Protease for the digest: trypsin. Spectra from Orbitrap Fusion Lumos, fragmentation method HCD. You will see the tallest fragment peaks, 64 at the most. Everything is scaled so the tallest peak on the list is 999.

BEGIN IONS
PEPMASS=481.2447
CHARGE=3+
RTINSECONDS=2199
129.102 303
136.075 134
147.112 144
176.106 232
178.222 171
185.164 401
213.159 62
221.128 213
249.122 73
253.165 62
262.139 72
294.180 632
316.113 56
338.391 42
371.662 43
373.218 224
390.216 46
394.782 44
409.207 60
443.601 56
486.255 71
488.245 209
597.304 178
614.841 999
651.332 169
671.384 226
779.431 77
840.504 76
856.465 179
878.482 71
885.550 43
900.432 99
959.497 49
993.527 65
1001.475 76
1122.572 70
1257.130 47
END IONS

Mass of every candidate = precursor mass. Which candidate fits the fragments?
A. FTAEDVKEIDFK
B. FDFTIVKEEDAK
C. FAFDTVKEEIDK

Select A (FTAEDVKEIDFK).

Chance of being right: 99%
What each peak is: y1-H2O+ at 129.102, y1+ at 147.112, a2+ at 221.128, b2+ at 249.122, y2+ at 294.180, int AED at 316.113, y6++ at 390.216, y3+ at 409.207, int KEID at 486.255, y10++ at 597.304, y5+ at 651.332, y6+ at 779.431, y8+ at 993.527, y9+ at 1122.572
Further peaks fit a co-eluting peptide: VILRPNFIDTPR (3+), giving b2+ at 213.159, y3+ at 373.218, y4+ at 488.245, b7+ at 840.504, y8+ at 959.497